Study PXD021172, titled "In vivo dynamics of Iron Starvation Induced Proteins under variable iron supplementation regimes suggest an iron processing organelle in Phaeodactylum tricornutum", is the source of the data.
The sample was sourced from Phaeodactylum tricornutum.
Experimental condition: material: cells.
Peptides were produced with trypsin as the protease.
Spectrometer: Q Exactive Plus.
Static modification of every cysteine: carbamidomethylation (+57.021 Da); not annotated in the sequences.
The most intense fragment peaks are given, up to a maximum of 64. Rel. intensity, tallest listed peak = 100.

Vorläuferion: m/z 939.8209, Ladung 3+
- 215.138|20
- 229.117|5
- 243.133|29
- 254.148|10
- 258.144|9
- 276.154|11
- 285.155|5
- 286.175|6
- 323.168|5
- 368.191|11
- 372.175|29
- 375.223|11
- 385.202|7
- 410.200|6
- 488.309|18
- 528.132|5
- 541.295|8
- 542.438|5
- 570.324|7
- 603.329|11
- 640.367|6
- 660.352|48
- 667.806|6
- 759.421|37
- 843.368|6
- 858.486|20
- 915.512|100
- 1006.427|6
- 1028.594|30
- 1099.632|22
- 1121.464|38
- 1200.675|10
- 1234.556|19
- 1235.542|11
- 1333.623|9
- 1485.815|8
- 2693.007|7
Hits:
  IEEINDEYDLVGGGLTALGVVGDLVEK (prob. 99%)
Protein match: Uncharacterized protein (PTTT1_LOCUS1265, A0A8J9X013); Location: 179-205; Taxon: Phaeodactylum tricornutum; Neutral mass: 2816.441 Da
Peak assignments: 276.154 is y2 | 375.223 is y3 | 488.309 is y4 | 603.329 is y5 | 660.352 is y6 | 759.421 is y7 | 858.486 is y8 | 915.512 is y9 | 1028.594 is y10 | 1099.632 is y11 | 1200.675 is y12 | 243.133 is b2 | 372.175 is b3 | 843.368 is b7 | 1006.427 is b8 | 1121.464 is b9 | 1234.556 is b10 | 1333.623 is b11 | 258.144 is y2-H2O | 215.138 is a2 | 229.117 is internal DL | 285.155 is internal GGGL | 286.175 is internal LTA